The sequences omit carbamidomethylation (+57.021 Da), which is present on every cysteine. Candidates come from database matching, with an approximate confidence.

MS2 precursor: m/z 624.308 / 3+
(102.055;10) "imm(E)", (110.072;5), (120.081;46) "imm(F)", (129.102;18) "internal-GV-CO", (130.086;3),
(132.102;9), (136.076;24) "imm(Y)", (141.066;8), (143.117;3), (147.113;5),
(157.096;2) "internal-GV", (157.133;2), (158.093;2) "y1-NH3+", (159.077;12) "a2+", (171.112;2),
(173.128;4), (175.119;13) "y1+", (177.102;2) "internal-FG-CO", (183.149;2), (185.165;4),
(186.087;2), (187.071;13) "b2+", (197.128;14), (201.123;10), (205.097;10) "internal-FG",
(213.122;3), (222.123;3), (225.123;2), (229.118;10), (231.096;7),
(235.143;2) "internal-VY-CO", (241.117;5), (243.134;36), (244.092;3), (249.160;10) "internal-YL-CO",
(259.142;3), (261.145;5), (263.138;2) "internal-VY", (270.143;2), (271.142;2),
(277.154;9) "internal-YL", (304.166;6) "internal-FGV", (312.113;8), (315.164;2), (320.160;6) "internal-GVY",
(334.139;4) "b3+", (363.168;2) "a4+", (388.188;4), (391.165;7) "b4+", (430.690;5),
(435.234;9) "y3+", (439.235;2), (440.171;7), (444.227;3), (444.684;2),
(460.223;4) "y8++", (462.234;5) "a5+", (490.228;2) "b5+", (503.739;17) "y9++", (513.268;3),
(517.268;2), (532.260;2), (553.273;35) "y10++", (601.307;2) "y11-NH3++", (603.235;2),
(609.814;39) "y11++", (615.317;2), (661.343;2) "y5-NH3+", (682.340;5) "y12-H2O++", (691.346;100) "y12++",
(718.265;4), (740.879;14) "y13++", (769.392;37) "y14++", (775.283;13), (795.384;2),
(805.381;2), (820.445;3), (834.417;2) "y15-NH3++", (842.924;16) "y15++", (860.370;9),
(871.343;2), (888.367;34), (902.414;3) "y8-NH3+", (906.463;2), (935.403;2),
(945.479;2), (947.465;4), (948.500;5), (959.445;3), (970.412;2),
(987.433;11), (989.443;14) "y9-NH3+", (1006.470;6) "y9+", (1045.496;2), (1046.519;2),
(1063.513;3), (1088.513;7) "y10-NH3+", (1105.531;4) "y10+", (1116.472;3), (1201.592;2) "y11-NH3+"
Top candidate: GEFGVYLVSDGS[Dehydrated]SRPYR, low, 55% / GEFGVYLVSD[Dehydrated]GSSRPYR, very low, 20% / GEFGVYLVSDGSS[Dehydrated]RPYR, very low, 10%
The doubt is over which residue is modified.
Organism: Mus musculus

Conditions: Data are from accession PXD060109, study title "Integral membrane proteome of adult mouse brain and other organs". organism=Mus musculus. Sample conditions: genotype: wild type; material: heart; extract: integral membrane fraction (carbonate-extracted); time: adult. Protein digestion was performed with trypsin.